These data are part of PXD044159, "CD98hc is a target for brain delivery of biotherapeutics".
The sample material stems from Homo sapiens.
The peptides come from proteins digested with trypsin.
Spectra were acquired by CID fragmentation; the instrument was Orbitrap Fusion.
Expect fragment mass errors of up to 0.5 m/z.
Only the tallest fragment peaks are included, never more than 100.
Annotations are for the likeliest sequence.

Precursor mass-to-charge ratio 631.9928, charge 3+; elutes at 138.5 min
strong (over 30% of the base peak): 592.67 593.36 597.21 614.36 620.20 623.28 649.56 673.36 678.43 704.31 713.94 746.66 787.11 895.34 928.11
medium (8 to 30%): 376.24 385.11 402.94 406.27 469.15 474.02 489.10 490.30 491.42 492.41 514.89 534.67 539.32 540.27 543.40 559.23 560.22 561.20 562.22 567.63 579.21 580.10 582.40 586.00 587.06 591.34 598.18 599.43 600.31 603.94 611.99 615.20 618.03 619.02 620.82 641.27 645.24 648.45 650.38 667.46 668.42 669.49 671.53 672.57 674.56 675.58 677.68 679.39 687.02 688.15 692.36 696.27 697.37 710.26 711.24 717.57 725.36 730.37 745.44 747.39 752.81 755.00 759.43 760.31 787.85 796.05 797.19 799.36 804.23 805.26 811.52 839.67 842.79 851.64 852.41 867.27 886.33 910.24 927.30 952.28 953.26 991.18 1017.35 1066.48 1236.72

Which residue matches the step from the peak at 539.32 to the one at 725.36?
The step is 186.04; tryptophan (W) has residue mass 186.08 and matches it.

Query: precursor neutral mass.
Result 1892.957 Da; calc: (m/z − 1.00728) × 3.

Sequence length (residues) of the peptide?
Residues: 14.

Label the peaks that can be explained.
y1 376.24, y2 539.32, y3 725.36, y8²⁺ 649.56, y10²⁺ 746.66, y11²⁺ 796.05, y12²⁺ 839.67, b6 597.21, b7 696.27, b12²⁺ 678.43, b6+i 598.18

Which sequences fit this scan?
- SESVPPVTDWAWYK[TMT6plex], probability 99%

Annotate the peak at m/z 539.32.
m/z 539.32 is y2: the last 2 residues (YK), charge 1+.

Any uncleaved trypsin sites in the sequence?
It has none.

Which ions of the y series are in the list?
y1, y2, y3, y8, y10, y11 and y12.